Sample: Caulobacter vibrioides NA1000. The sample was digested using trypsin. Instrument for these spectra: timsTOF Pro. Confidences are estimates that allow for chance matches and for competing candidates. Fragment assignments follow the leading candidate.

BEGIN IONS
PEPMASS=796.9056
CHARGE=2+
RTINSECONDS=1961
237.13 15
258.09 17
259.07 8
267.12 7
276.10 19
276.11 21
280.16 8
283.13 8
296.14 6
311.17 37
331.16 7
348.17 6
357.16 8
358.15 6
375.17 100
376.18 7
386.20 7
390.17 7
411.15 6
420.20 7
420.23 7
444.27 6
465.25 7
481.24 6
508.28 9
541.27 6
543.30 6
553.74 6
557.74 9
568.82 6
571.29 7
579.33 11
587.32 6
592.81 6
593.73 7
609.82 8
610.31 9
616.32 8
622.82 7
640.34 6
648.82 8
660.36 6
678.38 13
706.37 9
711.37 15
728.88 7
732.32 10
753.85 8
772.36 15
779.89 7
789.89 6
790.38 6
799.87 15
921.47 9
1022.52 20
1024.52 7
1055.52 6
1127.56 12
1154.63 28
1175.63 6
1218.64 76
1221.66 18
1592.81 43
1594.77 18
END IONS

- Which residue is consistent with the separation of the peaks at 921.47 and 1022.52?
  The difference is 101.05, which corresponds to threonine (T), residue mass 101.05.

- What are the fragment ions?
  y4 508.28; y6 678.38; y9 921.47; y10 1022.52; y12 1218.64; y12(2+) 609.82; b2 276.10; b3 375.17; b5 571.29; y6-H2O 660.36; y12-CH4SO 1154.63; b2-H2O 258.09; b2-NH3 259.07; b3-CH4SO 311.17; b3-H2O 357.16; a5 543.30

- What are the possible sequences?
  M[Oxidation]QVPVTGDAVATLM[Oxidation]K (95%)

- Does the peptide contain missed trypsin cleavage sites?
  No site was missed.

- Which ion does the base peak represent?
  Ion: b3. m/z: 375.17. Corresponds to the first 3 residues (MQV), charge 1+.